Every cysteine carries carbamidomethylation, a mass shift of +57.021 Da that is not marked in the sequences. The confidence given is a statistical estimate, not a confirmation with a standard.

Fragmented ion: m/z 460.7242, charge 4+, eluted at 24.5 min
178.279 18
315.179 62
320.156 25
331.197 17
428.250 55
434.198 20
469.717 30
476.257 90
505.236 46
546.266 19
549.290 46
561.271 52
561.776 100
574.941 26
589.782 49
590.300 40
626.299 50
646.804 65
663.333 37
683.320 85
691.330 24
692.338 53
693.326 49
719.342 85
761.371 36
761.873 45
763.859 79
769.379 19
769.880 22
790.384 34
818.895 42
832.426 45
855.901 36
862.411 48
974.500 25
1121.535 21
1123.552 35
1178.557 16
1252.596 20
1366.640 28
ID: TSGGRNELAAM(+15.99)GNHPSPK - high, 99%
PTMs: oxidation on M11
Monoisotopic mass: 1838.8693 Da
Precursor error: -0.9 ppm
Explained intensity: 81%
Bond coverage: 13 of 17
Neutral mass: 1838.868 Da
Residues whose order the peaks leave open: S2-G4, H14-P15, S16-P17
Fragment assignments: 561.776 is z11++; 476.257 is c5; 683.320 is z13++; 719.342 is c7; 763.859 is c15++; 646.804 is c13++; 315.179 is z3; 428.250 is y4; 561.271 is c11++; 626.299 is z12++; 589.782 is c12++; 549.290 is z5; 505.236 is z10++; 761.873 is z14++ iso1; 832.426 is c8; 590.300 is c6; 663.333 is z6; 855.901 is c17++; 761.371 is z14++; 1123.552 is z11+H; 469.717 is z9++; 1366.640 is z13+H; 574.941 is z17+++; 320.156 is c4; 974.500 is c10; 1121.535 is c11; 434.198 is z8++; 1252.596 is z12+H; 331.197 is y3; 1178.557 is c12

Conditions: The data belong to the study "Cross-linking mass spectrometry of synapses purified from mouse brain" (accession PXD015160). The biological source of the sample is Mus musculus. Synaptosomes cross-linked with 1 mM DSSO, urea denaturation, DTT/iodoacetamide, Lys-C and trypsin digestion, C18 desalting, SCX fractionation; C18 reversed-phase LC, Orbitrap Fusion CID-MS2-MS3-ETD-MS2. The sample: material: hippocampal synaptosomes; treatment: DSSO cross-linking. Enzyme: trypsin. Acquired on LTQ Orbitrap with ETD.